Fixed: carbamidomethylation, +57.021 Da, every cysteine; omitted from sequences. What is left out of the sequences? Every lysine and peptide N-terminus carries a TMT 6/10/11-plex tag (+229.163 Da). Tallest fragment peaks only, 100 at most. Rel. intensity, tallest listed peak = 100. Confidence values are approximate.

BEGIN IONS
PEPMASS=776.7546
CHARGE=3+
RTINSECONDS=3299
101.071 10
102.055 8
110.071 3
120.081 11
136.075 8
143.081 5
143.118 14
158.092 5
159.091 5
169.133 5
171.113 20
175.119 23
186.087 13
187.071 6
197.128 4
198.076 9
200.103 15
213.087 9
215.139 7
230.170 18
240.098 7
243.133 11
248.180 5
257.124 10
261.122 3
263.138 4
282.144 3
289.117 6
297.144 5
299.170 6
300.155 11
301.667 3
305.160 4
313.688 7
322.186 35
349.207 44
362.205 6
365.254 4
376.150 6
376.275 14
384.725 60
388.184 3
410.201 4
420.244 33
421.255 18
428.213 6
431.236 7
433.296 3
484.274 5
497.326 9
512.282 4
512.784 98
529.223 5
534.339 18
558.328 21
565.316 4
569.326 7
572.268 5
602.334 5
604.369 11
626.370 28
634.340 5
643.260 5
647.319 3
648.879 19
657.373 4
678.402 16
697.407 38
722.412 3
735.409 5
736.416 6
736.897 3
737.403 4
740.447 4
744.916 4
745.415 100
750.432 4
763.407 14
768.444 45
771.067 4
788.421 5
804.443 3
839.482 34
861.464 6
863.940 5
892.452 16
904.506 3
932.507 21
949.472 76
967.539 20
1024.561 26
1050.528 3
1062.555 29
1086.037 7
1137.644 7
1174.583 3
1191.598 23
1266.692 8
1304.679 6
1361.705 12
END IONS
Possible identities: {"GPIEAAAQGLELGENDLVFR": "firm"}
Mods: only the fixed ones | Calculated mass: 2327.2324 Da | Precursor error: +4.1 ppm | Cleavages seen: 16 of 19 | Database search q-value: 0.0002 | Order not shown by the fragments: G1-I3, N15-D16
Matched peaks:
101.071 → immonium Q
102.055 → immonium E
120.081 → immonium F
158.092 → y1-NH3
175.119 → y1
230.170 → intact tag
257.124 → internal AQG
282.144 → internal GLE-H2O
299.170 → internal QGL
300.155 → internal GLE
305.160 → y2-NH3
322.186 → y2
421.255 → y3
428.213 → internal QGLE
497.326 → b3
534.339 → y4
626.370 → b4
697.407 → b5
740.447 → a6
750.432 → b6-H2O
763.407 → y6
768.444 → b6
839.482 → b7
892.452 → y7
949.472 → y8
967.539 → b8
1024.561 → b9
1062.555 → y9
1137.644 → b10
1191.598 → y10
1266.692 → b11
1304.679 → y11
1361.705 → y12

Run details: The sample originates from Oceanidesulfovibrio marinus. Conditions of this sample: run type: fraction series; strain: CS1; material: cells. Proteins were subjected to digestion with trypsin. Fragmentation was carried out by HCD, with Q Exactive Plus as the instrument.